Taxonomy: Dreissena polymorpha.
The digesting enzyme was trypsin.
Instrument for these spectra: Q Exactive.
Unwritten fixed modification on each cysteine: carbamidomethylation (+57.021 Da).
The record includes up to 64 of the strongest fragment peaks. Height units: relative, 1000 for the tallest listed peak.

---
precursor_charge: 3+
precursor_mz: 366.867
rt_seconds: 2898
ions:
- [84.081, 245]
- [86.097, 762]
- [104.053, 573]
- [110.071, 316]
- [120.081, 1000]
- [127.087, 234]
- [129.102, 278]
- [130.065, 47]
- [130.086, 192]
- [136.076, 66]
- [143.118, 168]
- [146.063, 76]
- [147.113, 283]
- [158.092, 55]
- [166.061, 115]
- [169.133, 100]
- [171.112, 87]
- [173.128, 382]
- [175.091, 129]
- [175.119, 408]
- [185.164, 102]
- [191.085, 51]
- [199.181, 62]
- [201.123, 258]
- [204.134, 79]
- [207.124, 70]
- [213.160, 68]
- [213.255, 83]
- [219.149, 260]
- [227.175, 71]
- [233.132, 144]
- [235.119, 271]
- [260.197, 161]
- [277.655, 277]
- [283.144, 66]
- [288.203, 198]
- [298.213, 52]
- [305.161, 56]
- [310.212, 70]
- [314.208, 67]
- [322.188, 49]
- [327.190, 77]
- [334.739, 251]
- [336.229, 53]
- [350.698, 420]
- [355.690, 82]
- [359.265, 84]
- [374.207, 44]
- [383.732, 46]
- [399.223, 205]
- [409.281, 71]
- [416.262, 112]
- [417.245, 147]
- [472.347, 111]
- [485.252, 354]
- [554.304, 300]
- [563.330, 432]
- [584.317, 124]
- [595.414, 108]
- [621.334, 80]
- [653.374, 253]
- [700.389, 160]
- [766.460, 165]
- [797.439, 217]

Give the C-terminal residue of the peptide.
That is arginine (R).

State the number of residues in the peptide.
It has 9 residues.

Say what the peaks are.
- immonium L/I, 86.097
- immonium M, 104.053
- immonium H, 110.071
- immonium F, 120.081
- a2, 143.118
- y1-NH3, 158.092
- b2, 171.112
- y1, 175.119
- internal-PH-CO, 207.124
- internal-PH, 235.119
- y5²⁺, 350.698
- y6²⁺, 399.223
- y3, 416.262
- y4, 563.330
- y5, 700.389
- y6, 797.439

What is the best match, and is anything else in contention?
VAMPHFLQR
Assignment confidence: 98%

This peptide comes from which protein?
Ras GTPase-activating protein nGAP (DPMN_151703, A0A9D4FFV1), residues 376 to 384.

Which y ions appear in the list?
y1, y3, y4, y5 and y6.